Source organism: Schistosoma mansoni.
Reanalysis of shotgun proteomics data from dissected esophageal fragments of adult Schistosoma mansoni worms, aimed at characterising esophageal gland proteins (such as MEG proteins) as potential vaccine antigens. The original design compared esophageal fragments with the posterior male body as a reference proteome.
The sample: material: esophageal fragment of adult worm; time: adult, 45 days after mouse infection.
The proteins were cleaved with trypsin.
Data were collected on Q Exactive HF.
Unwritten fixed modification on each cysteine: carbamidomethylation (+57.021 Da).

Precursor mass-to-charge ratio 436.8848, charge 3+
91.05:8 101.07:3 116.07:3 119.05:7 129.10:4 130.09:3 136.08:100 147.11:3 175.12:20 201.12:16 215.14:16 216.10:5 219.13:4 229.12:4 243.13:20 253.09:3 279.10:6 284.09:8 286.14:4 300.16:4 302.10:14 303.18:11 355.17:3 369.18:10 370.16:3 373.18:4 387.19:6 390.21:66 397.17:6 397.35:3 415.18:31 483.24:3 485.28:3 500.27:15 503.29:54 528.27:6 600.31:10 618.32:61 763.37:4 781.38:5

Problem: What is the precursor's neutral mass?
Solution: Taking the proton mass 1.00728 off the m/z and then multiplying by 3 gives 1307.633 Da.

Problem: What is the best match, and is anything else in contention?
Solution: LEGDIYDLSQR
Reliability: 99%

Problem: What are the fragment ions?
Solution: 101.07 is Imm-Q, 136.08 is Imm-Y, 175.12 is y1, 201.12 is internal LS, 215.14 is a2, 216.10 is internal SQ, 229.12 is internal DI, 243.13 is b2, 279.10 is internal YD, 284.09 is internal EGD-H2O, 286.14 is internal GDI, 300.16 is b3, 302.10 is internal EGD, 303.18 is y2, 373.18 is y3-NH3, 387.19 is a4, 390.21 is y3, 397.17 is b4-H2O, 415.18 is b4, 485.28 is y4-H2O, 500.27 is a5, 503.29 is y4, 528.27 is b5, 600.31 is y5-H2O, 618.32 is y5, 763.37 is y6-H2O, 781.38 is y6

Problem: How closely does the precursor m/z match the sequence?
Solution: The deviation from the calculated m/z of 436.8859 is -2.4 ppm.

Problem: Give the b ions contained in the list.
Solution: b2, b3, b4 and b5.

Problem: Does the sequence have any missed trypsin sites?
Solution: No missed sites.